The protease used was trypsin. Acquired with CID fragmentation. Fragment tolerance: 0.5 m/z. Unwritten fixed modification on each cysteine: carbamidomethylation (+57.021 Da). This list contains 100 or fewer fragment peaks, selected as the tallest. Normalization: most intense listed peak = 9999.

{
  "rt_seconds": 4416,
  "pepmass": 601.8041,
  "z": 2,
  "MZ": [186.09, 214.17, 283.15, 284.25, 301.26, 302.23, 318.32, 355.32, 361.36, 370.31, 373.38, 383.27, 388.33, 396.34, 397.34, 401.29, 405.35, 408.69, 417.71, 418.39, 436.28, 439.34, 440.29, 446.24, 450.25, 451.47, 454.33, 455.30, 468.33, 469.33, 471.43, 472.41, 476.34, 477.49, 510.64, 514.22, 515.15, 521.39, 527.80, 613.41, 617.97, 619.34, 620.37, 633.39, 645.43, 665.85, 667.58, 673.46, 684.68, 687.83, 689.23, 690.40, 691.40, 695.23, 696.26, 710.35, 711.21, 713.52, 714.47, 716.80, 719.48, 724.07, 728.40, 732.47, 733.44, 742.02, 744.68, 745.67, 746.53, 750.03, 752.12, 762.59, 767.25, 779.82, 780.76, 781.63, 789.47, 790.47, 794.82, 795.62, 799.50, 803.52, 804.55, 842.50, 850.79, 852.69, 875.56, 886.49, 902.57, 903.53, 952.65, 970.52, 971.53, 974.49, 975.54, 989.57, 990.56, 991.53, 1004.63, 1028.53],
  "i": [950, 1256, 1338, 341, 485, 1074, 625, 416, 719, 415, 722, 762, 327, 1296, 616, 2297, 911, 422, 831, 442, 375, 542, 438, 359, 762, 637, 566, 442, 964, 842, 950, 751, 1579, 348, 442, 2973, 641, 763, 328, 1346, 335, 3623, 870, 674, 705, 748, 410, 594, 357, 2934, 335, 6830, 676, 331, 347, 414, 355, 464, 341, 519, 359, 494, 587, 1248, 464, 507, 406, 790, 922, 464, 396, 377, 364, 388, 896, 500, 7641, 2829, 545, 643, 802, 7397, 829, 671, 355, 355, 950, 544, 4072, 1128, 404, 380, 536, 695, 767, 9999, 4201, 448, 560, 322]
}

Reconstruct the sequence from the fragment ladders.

The 2+ precursor ion, m/z 601.8041, has neutral mass 1201.594 Da.

The y series goes from the C-terminus, and its starting value is water plus a proton (19.018):
y(n) 361.36: +342.34 = a gap consistent with R + W
y(n) 619.34: +257.98 = a gap consistent with E + E
y(n) 732.47: +113.13 = L/I
y(n) 789.47: +57.00 = G
y(n) 902.57: +113.10 = L/I
y(n) 989.57: +87.00 = S
Whole peptide (MH+) minus the last y ion: 213.03 = a gap consistent with G + R, or N + V

b ions in order from the N-terminus, measured from a proton (1.007):
b2 214.17: +213.16 = a gap consistent with G + R, or N + V
b3 301.26: +87.09 = S
b5 471.43: +170.17 = a gap consistent with A + V, or G + L/I
b7 713.52: +242.09 = a gap consistent with E + L/I, or K/Q + N
b8 842.50: +128.98 = E
b(n) 1028.53: +186.03 = a gap consistent with W, or A + D, or E + G, or S + V
How far from the last b ion to MH+ minus water? 156.06 = R

From b 713.52, y 619.34 and the neutral mass: 129.25 = E

Putting the steps together: [213.16]SLGLEE[186.03]R. This is not a full sequence. I and L are not distinguished.

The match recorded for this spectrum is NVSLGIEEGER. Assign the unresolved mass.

NV accounts for the 213.16 gap (calc. 213.111).
GE accounts for the 186.03 gap (calc. 186.064).
Peptide mass: 1201.594 Da (calculated).

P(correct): 99%
Identified fragments: y3 at 361.36, y5 at 619.34, y6 at 732.47, y7 at 789.47, y8 at 902.57, y9 at 989.57, b2 at 214.17, b3 at 301.26, b5 at 471.43, b7 at 713.52, b8 at 842.50, b10 at 1028.53, y9-H2O at 971.53, b3-H2O at 283.15, b4-H2O at 396.34, b5-NH3 at 454.33, a2 at 186.09, y5 iso1 at 620.37, y6 iso1 at 733.44, y7 iso1 at 790.47, y8 iso1 at 903.53, y9 iso1 at 990.56